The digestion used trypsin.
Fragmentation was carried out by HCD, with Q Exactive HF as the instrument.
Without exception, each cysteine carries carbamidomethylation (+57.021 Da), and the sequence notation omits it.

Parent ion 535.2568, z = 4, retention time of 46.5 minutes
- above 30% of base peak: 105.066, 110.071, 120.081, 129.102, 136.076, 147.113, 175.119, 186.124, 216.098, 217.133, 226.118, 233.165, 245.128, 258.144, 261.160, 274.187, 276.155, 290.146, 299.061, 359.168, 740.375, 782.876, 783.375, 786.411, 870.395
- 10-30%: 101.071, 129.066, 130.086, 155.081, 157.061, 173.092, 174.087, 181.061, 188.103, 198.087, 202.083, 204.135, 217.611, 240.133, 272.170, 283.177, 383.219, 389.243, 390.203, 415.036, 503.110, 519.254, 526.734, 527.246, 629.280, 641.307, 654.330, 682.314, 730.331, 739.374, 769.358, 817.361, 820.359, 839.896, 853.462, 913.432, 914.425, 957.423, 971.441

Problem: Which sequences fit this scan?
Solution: SQPFNPDAAQANKN[+0.9840]HQDVR
How sure: 95%
Lower-ranked matches: none found

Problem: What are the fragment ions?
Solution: 274.187 y_2+, 175.119 y_1+, 216.098 b_2+, 783.375 y_14++ M+1, 782.876 y_14++, 110.071 imm. H, 359.168 int(PFN), 120.081 imm. F, 839.896 y_15++, 101.071 imm. Q, 654.330 y_5+, 913.432 y_16++, 198.087 b_2-H2O+, 769.358 y_6+, 188.103 a_2+

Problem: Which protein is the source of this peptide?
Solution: Rap guanine nucleotide exchange factor 4 (RAPGEF4, Q8WZA2), residues 966 to 984.

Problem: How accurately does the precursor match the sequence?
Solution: With a calculated m/z of 535.2557, the error comes to +2.1 ppm.

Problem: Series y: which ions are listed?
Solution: y1, y2, y5, y6, y14, y15 and y16.

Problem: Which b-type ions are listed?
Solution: b2.